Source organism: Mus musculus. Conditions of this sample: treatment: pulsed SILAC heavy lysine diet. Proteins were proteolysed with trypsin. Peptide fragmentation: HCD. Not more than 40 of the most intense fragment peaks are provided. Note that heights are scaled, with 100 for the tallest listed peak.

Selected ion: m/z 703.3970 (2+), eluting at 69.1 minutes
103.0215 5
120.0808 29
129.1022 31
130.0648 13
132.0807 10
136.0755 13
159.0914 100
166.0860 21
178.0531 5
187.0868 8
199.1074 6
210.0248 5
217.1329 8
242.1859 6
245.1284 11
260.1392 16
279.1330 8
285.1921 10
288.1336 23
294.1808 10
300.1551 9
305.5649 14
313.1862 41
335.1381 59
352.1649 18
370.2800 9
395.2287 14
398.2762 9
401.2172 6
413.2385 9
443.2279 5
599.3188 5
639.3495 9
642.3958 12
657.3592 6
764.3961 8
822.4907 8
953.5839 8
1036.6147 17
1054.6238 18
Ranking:
1) IKGVPFPTLTWF	0.99
Precursor mass error: -0.8 ppm; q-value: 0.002; Protein: Titin (Ttn, A2ASS6); Protein positions: 17929-17940; Organism: Mus musculus; Neutral mass: 1404.779 Da
Ion assignments: y1 at 166.0860 | y2 at 352.1649 | y6 at 764.3961 | b2 at 242.1859 | b4 at 398.2762 | b6 at 642.3958 | b9 at 953.5839 | b10 at 1054.6238 | b6-17^2 at 313.1862 | b8-18 at 822.4907 | b10-18 at 1036.6147 | a4 at 370.2800 | int. PT at 199.1074 | int. PF-28 at 217.1329 | int. PF at 245.1284 | int. TW-28 at 260.1392 | int. KGV at 285.1921 | int. TW at 288.1336 | int. LTW at 401.2172 | int. PTLT at 413.2385 | int. PFPT at 443.2279 | int. PTLTW at 599.3188 | int. PFPTLT at 657.3592 | Imm-F at 120.0808 | Imm-W at 159.0914